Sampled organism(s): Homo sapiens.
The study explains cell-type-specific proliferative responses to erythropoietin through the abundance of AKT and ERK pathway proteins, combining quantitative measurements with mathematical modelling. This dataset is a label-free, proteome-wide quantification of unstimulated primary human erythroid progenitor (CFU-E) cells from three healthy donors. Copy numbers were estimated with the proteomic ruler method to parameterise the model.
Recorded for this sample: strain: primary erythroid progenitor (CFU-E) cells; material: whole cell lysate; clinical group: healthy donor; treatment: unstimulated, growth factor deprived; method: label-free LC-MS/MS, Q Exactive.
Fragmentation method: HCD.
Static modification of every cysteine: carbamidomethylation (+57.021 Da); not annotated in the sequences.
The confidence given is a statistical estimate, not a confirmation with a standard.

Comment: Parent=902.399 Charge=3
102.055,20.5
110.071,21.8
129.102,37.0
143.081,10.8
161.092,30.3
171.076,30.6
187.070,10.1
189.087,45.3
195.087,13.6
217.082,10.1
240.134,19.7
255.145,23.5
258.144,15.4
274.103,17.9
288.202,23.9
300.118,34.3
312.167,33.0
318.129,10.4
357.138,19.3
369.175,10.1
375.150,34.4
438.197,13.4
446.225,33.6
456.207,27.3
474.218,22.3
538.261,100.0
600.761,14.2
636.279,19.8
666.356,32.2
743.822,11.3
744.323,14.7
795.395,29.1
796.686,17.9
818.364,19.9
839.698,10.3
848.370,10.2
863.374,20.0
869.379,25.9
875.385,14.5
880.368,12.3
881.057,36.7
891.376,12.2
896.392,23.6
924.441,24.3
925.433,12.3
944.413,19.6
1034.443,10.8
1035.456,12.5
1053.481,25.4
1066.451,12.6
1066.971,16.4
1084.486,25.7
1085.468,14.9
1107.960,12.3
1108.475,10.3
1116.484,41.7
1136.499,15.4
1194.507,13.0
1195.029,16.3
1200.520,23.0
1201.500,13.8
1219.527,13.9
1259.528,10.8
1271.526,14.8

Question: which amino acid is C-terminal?
Valine, V.

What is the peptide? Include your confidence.
TSEGVTNEKGTDSQAM[Oxidation]EEEKPEGHV (confidence 99%)

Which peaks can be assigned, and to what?
102.055 [imm(E)], 110.071 [imm(H)], 161.092 [a2+], 171.076 [b2-H2O+], 187.070 [internal EG], 189.087 [b2+], 195.087 [internal GH], 217.082 [internal SE], 240.134 [internal EK-H2O], 255.145 [y2+], 258.144 [internal EK], 274.103 [internal SEG], 300.118 [b3-H2O+], 312.167 [y3+], 318.129 [b3+], 357.138 [b4-H2O+], 375.150 [b4+], 446.225 [a5+], 456.207 [b5-H2O+], 474.218 [b5+], 538.261 [y5+], 600.761 [y10++], 636.279 [y11++], 666.356 [y6+], 743.822 [y13++], 744.323 [b15-H2O++], 795.395 [y7+], 796.686 [y22+++], 848.370 [y16-CH4SO++], 880.368 [y16++], 891.376 [b17++], 896.392 [p-H2O+++], 924.441 [y8+], 944.413 [y17++], 1053.481 [y9+], 1084.486 [y20-CH4SO++], 1107.960 [y20-NH3++], 1116.484 [y20++], 1200.520 [y10+], 1219.527 [b12+]